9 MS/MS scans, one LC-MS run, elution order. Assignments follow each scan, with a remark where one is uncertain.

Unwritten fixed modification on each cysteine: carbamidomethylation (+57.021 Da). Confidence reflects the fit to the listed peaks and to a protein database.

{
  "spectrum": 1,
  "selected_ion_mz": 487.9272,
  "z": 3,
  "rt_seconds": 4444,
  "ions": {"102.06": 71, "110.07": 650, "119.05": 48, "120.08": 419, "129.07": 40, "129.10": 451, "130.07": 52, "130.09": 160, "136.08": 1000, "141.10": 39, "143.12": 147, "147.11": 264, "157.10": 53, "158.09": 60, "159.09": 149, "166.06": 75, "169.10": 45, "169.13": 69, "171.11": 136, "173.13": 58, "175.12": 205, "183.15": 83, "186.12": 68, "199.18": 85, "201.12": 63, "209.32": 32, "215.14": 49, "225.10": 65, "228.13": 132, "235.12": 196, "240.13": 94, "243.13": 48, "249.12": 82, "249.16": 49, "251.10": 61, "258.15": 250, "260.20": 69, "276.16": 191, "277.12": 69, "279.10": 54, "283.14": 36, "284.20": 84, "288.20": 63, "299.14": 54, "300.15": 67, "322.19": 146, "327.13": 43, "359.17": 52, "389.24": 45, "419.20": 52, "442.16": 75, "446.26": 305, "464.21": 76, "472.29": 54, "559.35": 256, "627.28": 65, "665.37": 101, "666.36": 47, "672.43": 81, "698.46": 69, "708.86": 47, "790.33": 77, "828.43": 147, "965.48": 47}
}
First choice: GKDYYYILGIEK (99%)
Precursor mass error: +3.2 ppm
Backbone bonds with an ion: 9 of 11
What each peak is:
y1+	147.11
y2+	276.16
y3+	389.24
y4+	446.26
y5+	559.35
y6+	672.43
b2+	186.12
b4+	464.21
b5+	627.28
b6+	790.33
y1-H2O+	129.10
y1-NH3+	130.09
y2-H2O+	258.15
b2-NH3+	169.10
b3-H2O+	283.14
int ILG	284.20
int DYY	442.16
imm E	102.06
imm Y	136.08

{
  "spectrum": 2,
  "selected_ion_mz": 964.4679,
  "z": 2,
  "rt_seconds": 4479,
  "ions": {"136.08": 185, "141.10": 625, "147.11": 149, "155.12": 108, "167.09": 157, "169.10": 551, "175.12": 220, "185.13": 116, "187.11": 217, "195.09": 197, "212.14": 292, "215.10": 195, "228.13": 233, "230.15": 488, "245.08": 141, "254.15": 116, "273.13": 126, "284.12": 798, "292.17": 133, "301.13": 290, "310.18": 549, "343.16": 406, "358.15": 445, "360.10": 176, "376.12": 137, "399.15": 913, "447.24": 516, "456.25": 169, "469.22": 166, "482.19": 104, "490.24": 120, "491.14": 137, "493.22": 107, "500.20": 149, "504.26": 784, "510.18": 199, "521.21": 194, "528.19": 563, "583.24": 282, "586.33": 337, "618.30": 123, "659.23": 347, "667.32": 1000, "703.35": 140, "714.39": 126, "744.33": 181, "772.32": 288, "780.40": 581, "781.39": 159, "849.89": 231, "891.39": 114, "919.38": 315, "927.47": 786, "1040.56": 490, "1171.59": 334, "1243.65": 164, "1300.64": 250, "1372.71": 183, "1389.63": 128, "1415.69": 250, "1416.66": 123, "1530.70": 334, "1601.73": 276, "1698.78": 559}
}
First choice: TKPADDEMLFIYGHYK (99%)
Precursor mass error: +1.4 ppm
Backbone bonds with an ion: 13 of 15
What each peak is:
y1+	147.11
y2+	310.18
y3+	447.24
y4+	504.26
y5+	667.32
y6+	780.40
y7+	927.47
y8+	1040.56
y9+	1171.59
y10+	1300.64
y12+	1530.70
y13+	1601.73
y14+	1698.78
y14++	849.89
b2+	230.15
y2-H2O+	292.17
b2-H2O+	212.14
int PA-CO	141.10
int GH-CO	167.09
int PA	169.10
int GH	195.09
int DE	245.08
int HY-CO	273.13
int PAD	284.12
int HY	301.13
int YGH	358.15
int DDE	360.10
int DEM	376.12
int PADD	399.15
int DDEM	491.14
int YGHY	521.21
int PADDE	528.19
int PADDEM	659.23
imm Y	136.08

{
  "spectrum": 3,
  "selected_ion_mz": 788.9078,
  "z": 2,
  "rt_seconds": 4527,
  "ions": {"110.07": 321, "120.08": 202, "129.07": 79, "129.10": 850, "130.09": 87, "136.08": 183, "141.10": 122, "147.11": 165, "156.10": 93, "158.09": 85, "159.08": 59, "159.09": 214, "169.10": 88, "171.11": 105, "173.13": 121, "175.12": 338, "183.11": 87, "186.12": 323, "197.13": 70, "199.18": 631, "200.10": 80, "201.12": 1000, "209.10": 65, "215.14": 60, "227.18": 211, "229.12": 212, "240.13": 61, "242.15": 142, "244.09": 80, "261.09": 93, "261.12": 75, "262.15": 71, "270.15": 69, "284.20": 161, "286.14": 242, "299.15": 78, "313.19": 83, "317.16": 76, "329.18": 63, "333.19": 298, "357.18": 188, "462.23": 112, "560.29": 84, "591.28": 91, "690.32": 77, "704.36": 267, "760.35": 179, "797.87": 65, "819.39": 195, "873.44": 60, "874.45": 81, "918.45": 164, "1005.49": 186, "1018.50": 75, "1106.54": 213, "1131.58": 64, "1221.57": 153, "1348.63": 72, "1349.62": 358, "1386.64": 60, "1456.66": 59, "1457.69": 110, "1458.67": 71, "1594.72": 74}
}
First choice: ILGADTSVDLEETGR at M+1 (90%)
Backbone bonds with an ion: 12 of 14
What each peak is:
y1+	175.12
y3+	333.19
y4+	462.23
y5+	591.28
y6+	704.36
y7+	819.39
y8+	918.45
y9+	1005.49
y10+	1106.54
y11+	1221.57
y13+	1349.62
b2+	227.18
b3+	284.20
y1-NH3+	158.09
a2+	199.18
int LGA	242.15
int GAD	244.09
int LGAD	357.18

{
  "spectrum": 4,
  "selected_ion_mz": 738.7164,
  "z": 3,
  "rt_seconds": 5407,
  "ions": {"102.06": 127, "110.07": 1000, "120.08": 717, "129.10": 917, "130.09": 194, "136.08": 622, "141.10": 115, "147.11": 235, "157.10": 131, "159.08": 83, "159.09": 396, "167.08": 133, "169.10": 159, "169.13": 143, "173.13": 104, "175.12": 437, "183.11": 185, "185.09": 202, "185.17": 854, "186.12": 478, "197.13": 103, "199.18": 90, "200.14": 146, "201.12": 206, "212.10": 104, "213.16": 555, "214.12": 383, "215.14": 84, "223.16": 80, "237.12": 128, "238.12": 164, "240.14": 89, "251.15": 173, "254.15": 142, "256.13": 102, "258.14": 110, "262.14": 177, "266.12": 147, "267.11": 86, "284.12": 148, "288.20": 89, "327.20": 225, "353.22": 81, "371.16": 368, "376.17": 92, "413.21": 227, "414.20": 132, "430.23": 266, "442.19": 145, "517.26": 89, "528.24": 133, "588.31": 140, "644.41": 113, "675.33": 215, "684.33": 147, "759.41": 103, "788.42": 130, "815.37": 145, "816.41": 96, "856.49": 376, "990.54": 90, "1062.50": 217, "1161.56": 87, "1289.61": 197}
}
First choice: NVLLHQVGEIWHISASPADK (90%)
Precursor mass error: -14.4 ppm
Backbone bonds with an ion: 9 of 19
What each peak is:
y1+	147.11
y2+	262.14
y4+	430.23
y5+	517.26
y7+	675.33
y8+	788.42
b2+	214.12
b3+	327.20
b9+	990.54
y1-H2O+	129.10
y1-NH3+	130.09
a2+	186.12
int ASP-H2O	238.12
int ASP	256.13
int PAD	284.12
int SPAD	371.16
int QVGE	414.20
imm E	102.06
imm H	110.07
imm W	159.09

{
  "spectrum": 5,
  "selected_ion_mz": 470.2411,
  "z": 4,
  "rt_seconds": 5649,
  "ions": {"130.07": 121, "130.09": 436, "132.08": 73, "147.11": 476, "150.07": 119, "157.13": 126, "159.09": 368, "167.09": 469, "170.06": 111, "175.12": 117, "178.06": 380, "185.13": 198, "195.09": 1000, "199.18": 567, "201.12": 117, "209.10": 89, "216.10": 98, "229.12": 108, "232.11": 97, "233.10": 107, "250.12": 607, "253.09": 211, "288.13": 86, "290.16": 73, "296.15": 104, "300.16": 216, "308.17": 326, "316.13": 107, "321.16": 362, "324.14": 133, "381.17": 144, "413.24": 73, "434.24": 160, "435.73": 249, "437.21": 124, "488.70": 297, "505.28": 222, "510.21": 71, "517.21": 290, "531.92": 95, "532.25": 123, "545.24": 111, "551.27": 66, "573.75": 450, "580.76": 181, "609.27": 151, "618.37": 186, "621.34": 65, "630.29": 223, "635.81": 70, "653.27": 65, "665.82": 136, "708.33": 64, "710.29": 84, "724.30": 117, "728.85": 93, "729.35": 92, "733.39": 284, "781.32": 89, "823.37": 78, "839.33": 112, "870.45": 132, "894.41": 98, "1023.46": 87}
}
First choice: HLATGNYLAAEENPSYK (40%)
What each peak is:
y1+	147.11
b8+	870.45
b8++	435.73
b12++	635.81
y1-NH3+	130.09

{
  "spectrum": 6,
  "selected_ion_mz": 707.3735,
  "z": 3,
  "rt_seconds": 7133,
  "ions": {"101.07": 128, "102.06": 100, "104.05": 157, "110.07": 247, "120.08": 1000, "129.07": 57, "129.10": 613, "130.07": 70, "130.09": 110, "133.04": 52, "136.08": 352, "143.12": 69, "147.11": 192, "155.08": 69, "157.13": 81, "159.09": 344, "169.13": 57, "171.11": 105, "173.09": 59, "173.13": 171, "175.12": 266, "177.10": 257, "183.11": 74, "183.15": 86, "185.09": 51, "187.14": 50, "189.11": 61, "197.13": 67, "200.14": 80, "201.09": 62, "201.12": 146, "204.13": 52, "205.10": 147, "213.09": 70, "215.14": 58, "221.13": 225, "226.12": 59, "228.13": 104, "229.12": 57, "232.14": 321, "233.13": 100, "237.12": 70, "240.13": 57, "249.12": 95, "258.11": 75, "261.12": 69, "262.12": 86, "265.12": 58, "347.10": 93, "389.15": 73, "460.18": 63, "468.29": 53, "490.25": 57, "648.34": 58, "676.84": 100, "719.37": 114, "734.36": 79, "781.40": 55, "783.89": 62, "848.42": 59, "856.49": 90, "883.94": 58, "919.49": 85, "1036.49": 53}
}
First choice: VAVQETEAPYISIACDLIK (90%)
Precursor mass error: +5.4 ppm
Backbone bonds with an ion: 6 of 18
What each peak is:
y1+	147.11
y3++	187.14
y5+	648.34
y6+	719.37
y8+	919.49
b2+	171.11
y1-H2O+	129.10
y1-NH3+	130.09
a2+	143.12
imm Q	101.07
imm E	102.06
imm C(cam)	133.04
imm Y	136.08

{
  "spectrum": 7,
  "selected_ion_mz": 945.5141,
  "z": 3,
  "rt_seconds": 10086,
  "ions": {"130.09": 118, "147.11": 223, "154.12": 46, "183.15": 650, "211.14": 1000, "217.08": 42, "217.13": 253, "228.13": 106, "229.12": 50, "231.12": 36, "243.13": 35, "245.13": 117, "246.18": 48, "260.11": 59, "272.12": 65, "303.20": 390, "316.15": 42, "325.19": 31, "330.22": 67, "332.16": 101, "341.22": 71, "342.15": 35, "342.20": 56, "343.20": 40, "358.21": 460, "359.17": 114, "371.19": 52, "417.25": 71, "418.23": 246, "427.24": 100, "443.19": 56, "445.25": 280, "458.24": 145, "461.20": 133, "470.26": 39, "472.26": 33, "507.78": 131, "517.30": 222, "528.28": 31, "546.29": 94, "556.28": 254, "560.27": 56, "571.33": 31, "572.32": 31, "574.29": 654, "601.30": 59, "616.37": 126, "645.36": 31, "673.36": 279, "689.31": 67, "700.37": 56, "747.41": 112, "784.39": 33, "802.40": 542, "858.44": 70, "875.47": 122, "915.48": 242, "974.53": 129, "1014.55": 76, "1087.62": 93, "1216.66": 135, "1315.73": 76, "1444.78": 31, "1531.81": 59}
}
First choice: MAALTEGLARDKGALGHQVLQLEQER (60%)
What each peak is:
y6+	802.40
y7+	915.48
y7++	458.24
b9+	858.44
b10+	1014.55
b10++	507.78
y4-H2O++	272.12
y6-H2O+	784.39
b11-H2O++	556.28

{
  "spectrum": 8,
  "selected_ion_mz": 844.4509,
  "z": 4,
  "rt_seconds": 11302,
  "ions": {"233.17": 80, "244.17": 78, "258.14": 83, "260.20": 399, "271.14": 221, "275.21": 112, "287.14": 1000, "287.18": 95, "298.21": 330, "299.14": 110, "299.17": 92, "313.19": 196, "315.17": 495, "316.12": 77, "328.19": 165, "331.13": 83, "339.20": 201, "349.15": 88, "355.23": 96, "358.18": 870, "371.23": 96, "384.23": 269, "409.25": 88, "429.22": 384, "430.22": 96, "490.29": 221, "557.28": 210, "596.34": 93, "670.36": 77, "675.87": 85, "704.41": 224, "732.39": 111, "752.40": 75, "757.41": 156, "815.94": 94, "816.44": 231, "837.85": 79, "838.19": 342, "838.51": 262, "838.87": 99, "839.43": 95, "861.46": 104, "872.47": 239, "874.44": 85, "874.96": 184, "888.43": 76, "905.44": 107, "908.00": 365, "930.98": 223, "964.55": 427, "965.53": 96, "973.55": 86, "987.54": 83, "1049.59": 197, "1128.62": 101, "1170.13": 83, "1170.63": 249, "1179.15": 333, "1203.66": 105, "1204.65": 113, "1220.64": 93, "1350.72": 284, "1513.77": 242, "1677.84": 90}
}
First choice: SLNIESNFITGTGILALVEALRENDTLTEIK (90%)
Precursor mass error: -7.0 ppm
Backbone bonds with an ion: 12 of 30
What each peak is:
y2+	260.20
y4+	490.29
y6+	704.41
y14++	815.94
y15++	872.47
y16++	908.00
y17++	964.55
y19++	1049.59
y21++	1128.62
y22++	1179.15
b3+	315.17
b8+	905.44
y3-H2O+	371.23
y13-H2O+	1513.77
y22-H2O++	1170.13
y22-NH3++	1170.63
a3+	287.18
int ILA	298.21
int SNF	349.15
int GILA	355.23

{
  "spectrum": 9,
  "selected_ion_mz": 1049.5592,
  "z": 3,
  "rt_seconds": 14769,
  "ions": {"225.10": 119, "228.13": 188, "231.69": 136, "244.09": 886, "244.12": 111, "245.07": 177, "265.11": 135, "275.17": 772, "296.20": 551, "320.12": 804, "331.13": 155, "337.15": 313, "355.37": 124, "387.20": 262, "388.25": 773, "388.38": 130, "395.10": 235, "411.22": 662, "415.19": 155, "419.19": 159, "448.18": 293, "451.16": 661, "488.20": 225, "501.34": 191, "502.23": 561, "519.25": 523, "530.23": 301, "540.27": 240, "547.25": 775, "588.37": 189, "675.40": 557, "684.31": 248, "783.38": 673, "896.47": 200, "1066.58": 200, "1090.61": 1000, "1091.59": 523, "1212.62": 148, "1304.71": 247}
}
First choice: GFDQVPVVDESGVILGMVTLGNMLSSLLAGK (90%)
Precursor mass error: +4.9 ppm
Backbone bonds with an ion: 10 of 30
What each peak is:
y3+	275.17
y4+	388.25
y5+	501.34
y6+	588.37
y7+	675.40
y11+	1090.61
y13+	1304.71
b3+	320.12
b4+	448.18
b5+	547.25
b5-NH3+	530.23
a5+	519.25
int QV	228.13
int DQ	244.09
int DE	245.07
int VPV	296.20
int PVVD	411.22
int PVVDE	540.27

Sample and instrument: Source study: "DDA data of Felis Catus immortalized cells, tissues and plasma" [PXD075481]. The sample is from Felis catus. Tissue homogenized in 8 M urea, reduced (TCEP), alkylated (iodoacetamide), trypsin digested, C18 cleaned; nanoLC DDA on Q Exactive HF, mostly 4 h gradients, three replicate runs per tissue. Protein digestion was performed with trypsin. Spectra were recorded on Q Exactive HF using HCD fragmentation.